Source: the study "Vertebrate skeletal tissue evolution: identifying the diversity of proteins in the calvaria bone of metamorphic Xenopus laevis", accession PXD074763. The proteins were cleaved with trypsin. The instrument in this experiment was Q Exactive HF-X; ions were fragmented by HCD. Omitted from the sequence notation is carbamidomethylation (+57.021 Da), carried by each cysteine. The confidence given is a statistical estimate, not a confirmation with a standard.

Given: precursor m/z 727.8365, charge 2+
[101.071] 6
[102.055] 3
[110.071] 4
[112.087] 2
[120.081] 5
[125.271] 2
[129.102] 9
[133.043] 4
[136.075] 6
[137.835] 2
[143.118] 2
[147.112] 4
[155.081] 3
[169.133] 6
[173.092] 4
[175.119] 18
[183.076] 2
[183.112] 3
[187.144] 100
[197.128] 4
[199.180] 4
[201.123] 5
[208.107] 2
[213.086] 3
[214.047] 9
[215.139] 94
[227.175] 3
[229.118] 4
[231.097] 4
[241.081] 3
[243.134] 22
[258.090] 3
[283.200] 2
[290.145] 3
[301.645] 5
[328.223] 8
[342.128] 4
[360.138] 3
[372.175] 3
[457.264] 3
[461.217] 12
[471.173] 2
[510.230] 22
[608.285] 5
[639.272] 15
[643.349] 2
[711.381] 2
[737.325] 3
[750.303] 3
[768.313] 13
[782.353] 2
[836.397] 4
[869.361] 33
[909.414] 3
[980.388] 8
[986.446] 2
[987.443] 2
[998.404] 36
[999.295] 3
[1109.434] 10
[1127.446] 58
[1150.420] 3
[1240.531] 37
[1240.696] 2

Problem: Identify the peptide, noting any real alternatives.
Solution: TLIEETEEGYDR [99%]

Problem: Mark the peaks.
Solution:
175.12,y1
290.15,y2
510.23,y4
639.27,y5
768.31,y6
869.36,y7
998.40,y8
1127.45,y9
1240.53,y10
215.14,b2
328.22,b3
457.26,b4
750.30,y6-H2O
980.39,y8-H2O
1109.43,y9-H2O
197.13,b2-H2O
187.14,a2
199.18,int(LI-CO)
213.09,int(ET-H2O)
227.18,int(LI)
231.10,int(ET)
243.13,int(IE)
342.13,int(EET-H2O)
360.14,int(EET)
372.18,int(IEE)
102.06,E immonium
112.09,R-NH3 immonium
136.08,Y immonium

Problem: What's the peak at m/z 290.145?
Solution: m/z 290.145 is labelled y2, which refers to the last 2 residues (DR), charge 1+.

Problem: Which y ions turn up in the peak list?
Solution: y1, y2, y4, y5, y6, y7, y8, y9 and y10.

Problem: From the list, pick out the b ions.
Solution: b2, b3 and b4.

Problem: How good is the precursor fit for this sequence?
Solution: Against the calculated m/z of 727.8359, the error is +0.8 ppm.